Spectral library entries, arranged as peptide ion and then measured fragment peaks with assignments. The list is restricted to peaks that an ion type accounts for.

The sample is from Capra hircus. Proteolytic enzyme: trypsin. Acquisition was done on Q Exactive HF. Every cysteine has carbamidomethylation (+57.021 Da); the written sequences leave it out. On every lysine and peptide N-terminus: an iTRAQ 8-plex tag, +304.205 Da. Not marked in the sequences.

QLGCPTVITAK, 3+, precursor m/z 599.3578
1060.584: 117 <b7>; 1032.576: 77 <a7>; 961.511: 229 <b6>; 943.493: 535 <b6-H2O>; 763.404: 999 <b4>
746.378: 78 <b4-NH3>; 736.492: 249 <y4>; 735.406: 377 <a4>; 623.400: 707 <y3>; 603.373: 684 <b3>
546.353: 454 <b2>; 522.352: 527 <y2>; 451.314: 662 <y1>; 433.267: 1000 <b1>; 405.272: 127 <a1>
298.176: 73 <int PTV>; 280.166: 96 <int PTV-H2O>; 199.108: 213 <int PT>; 181.097: 521 <int PT-H2O>; 171.113: 303 <int LG>
133.043: 430 <imm(C(cam))>
Match confidence: 99%

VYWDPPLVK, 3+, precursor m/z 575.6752
868.454: 609 <b4>; 760.515: 199 <y4>; 725.420: 160 <a3>; 663.477: 224 <y3>; 567.341: 389 <b2>
550.380: 600 <y2>; 539.345: 196 <a2>; 451.314: 980 <y1>; 429.291: 193 <y5(2+)>; 404.276: 1000 <b1>
380.766: 168 <y4(2+)>; 305.210: 545 <intact tag>; 159.092: 441 <imm(W)>; 136.076: 470 <imm(Y)>
Match confidence: 99%